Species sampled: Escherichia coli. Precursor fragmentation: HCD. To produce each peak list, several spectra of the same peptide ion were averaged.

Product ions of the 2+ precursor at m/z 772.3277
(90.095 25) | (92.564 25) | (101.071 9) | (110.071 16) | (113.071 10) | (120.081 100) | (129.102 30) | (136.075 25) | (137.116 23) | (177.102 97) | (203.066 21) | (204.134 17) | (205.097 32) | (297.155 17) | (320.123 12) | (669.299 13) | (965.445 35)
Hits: {"GFDSGDPAQCNTFGK": 0.90}
Cleavages seen: 5 of 14
Source protein: Uncharacterized protein YpfJ (ypfJ, P64429)
Position in protein: 271-285
Order taken from the database: G1-F2, S4-D6, P7-Q9, C10-F13, G14-K15
Peak assignments:
204.134,y_2
669.299,y_6
965.445,y_9
205.097,b_2
320.123,b_3
129.102,y_1-H2O
177.102,a_2
203.066,internal-DS
297.155,internal-PAQ
101.071,Q immonium
120.081,F immonium